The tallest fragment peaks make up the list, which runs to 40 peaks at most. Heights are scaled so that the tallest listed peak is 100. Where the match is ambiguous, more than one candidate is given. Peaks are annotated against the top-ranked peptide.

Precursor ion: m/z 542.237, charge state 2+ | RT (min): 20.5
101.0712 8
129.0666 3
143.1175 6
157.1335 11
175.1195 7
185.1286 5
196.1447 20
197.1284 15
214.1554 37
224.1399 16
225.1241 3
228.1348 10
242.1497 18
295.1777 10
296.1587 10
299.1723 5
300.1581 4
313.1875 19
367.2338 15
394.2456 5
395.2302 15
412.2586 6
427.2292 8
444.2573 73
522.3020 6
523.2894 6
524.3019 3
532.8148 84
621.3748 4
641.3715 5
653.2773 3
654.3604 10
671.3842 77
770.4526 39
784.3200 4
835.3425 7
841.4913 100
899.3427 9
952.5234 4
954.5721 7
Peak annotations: 175.1195 y1 +R, 653.2773 y5, 784.3200 y6 +M, 899.3427 y7 +D, 185.1286 b2 +AL, 300.1581 b3 +D, 835.3425 y7-CH4SO, 157.1335 a2
Assignment: ALDMAEM[Oxidation]MR
Confidence in the match: low
Lower-ranked matches: ALDMAEMM[Oxidation]R [very low]
The doubt is over which residue is modified.
Protein match: Fructose-1,6-bisphosphate aldolase/phosphatase (fbp, Q6M0F4)
Residues: 323-331
Observed mass: 1082.459 Da
Probable co-eluting peptide: QLAVQVPTAR, 2+, precursor 541.82. Ions: 242.1497 b2, 313.1875 b3, 412.2586 b4, 444.2573 y4, 671.3842 y6, 770.4526 y7, 841.4913 y8, 954.5721 y9

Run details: Organisms in this study: Nitratidesulfovibrio vulgaris str. Hildenborough and Methanococcus maripaludis S2. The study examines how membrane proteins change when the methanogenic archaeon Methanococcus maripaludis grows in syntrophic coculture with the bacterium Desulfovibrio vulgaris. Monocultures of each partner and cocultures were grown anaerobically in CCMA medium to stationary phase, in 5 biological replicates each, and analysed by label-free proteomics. Experimental condition: treatment: monoculture; material: whole cells; medium: CCMA medium, anaerobic, 37 °C; time: stationary phase. Protein digestion was performed with trypsin. MS2 spectra: HCD, acquired on Orbitrap Exploris 480.